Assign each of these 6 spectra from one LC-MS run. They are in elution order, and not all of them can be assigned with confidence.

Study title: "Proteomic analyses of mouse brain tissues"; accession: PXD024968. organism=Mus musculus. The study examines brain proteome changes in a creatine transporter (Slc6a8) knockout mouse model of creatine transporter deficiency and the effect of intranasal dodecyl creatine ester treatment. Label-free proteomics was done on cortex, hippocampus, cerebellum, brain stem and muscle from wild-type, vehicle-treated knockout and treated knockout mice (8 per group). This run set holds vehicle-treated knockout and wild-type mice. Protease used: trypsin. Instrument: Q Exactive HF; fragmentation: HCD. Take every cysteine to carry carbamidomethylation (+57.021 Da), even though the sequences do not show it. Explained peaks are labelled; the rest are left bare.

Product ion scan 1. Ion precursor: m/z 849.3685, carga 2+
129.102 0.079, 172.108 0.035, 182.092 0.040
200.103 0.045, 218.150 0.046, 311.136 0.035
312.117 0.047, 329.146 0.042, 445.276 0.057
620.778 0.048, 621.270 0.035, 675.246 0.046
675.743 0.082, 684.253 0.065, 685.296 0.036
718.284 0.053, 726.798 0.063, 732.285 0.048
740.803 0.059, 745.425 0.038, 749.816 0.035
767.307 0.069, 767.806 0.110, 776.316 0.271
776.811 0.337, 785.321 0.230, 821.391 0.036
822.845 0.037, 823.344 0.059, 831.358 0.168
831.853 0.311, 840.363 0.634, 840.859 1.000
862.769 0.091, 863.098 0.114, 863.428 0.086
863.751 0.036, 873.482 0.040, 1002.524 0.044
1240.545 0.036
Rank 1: no reliable match

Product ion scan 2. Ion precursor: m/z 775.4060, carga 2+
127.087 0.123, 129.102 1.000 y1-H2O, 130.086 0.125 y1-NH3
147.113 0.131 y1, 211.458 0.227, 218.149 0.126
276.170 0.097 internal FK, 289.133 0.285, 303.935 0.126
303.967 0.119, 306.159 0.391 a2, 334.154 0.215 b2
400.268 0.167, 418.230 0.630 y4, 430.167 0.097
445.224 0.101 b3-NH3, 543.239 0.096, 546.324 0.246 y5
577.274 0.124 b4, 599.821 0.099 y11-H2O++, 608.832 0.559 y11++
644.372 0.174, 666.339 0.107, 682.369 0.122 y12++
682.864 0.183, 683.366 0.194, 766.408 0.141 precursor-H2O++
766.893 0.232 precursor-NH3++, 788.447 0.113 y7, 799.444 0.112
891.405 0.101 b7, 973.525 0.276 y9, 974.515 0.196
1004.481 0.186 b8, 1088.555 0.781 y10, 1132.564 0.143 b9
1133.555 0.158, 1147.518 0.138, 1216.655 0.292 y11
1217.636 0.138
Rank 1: WFKN[Deamidated]GQEIKPSSK - 95%
Calculated monoisotopic mass: 1548.7936 Da | Protein's organism: Mus musculus

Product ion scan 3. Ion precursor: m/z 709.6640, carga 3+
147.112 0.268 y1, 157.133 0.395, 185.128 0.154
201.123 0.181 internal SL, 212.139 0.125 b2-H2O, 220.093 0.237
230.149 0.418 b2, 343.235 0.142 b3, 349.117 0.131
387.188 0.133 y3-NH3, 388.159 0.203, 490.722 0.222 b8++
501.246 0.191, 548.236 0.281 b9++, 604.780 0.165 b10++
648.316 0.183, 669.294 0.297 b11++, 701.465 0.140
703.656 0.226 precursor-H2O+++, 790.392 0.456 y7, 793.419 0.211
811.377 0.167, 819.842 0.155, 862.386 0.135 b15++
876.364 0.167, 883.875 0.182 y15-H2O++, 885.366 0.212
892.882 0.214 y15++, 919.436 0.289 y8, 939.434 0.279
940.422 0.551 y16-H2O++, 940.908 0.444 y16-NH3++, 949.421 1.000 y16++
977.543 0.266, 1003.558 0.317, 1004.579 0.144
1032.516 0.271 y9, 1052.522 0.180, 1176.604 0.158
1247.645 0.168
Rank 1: TKLEQQVDDLEGSLEQEK, carrying a calcium ion in place of two protons (+37.947 Da) at an undetermined site - 40%

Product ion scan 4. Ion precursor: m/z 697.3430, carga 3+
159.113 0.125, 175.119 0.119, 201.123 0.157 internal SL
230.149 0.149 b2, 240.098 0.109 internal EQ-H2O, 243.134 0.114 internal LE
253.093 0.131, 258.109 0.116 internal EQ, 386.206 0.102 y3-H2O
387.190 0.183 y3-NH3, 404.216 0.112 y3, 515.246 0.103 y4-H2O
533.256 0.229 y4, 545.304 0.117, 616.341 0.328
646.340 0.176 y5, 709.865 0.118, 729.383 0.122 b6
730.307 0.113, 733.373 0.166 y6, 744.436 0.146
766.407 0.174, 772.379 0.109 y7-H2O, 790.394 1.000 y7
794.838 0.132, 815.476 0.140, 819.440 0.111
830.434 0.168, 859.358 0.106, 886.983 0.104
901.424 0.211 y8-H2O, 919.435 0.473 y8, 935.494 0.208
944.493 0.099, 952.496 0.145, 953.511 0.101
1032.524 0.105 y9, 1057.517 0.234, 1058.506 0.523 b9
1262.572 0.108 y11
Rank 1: TKLEQQ[Deamidated]VDDLEGSLEQEK - 50% / TKLEQ[Deamidated]QVDDLEGSLEQEK - 50%

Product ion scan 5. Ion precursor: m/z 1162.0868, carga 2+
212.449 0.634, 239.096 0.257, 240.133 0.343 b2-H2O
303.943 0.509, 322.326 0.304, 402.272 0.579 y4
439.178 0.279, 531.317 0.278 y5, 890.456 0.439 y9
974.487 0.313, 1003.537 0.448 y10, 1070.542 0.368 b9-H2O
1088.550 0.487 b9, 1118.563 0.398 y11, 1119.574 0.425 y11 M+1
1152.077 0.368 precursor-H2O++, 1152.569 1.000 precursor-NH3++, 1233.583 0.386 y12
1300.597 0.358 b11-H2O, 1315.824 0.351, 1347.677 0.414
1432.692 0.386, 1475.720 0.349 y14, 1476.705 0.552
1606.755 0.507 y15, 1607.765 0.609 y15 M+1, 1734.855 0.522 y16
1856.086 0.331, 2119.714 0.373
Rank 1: EKSELKMEIDDLSSNAEAIAK picked at isotope +2 - 90%
Calculated monoisotopic mass: 2320.1468 Da | Protein's organism: Mus musculus

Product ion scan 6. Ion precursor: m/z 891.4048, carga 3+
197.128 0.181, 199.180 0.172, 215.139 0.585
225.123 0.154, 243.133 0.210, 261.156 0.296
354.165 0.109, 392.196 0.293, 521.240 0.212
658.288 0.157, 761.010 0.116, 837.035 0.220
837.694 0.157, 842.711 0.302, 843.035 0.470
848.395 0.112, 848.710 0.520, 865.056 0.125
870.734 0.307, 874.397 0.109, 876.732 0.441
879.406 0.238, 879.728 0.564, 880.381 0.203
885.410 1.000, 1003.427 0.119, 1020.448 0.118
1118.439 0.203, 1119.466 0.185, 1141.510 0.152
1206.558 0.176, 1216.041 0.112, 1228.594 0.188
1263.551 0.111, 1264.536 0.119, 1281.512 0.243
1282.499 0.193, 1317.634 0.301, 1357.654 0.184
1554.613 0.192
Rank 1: no peptide assigned